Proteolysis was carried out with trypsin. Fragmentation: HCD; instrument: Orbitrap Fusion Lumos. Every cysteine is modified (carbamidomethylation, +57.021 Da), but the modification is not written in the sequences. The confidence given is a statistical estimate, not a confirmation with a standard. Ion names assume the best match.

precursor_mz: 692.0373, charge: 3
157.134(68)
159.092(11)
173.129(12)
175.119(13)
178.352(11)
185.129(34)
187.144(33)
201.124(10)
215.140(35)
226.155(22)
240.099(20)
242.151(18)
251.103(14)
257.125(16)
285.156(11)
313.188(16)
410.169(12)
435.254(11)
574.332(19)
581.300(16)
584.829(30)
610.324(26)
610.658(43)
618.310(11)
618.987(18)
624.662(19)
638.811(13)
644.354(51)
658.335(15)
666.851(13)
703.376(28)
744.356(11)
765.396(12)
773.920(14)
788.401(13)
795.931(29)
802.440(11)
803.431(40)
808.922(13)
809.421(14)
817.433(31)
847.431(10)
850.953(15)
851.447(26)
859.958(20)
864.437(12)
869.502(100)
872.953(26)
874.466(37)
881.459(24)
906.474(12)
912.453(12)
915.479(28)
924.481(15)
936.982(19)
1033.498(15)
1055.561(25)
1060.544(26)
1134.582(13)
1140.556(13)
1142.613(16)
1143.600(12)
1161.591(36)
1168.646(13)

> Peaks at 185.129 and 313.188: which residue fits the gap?
With a residue mass of 128.059, glutamine (Q) matches the gap of 128.059.

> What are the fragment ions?
y5 = 618.310 | y7 +GK = 803.431 | y8 +A = 874.466 | y9 +W = 1060.544 | y10 +T = 1161.591 | y10^2 = 581.300 | y11^2 +K[Carbamyl] = 666.851 | y13^2 +TL = 773.920 | y14^2 +S = 817.433 | y15^2 +Q = 881.459 | b2 +AL = 185.129 | b3 +Q = 313.188 | y11-NH3^2 = 658.335 | y13-NH3^2 = 765.396 | y14-NH3^2 = 808.922 | y15-NH3^2 = 872.953 | y16-NH3^2 = 936.982 | a2 = 157.134 | immonium W = 159.092 | y14-NH3^2+i = 809.421

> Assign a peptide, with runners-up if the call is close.
* ALQQSTLK[Carbamyl]TWAGKEENVK (prob. 90%)

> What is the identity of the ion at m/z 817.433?
m/z 817.433, ion y14^2, the last 14 residues (STLKTWAGKEENVK), charge 2+.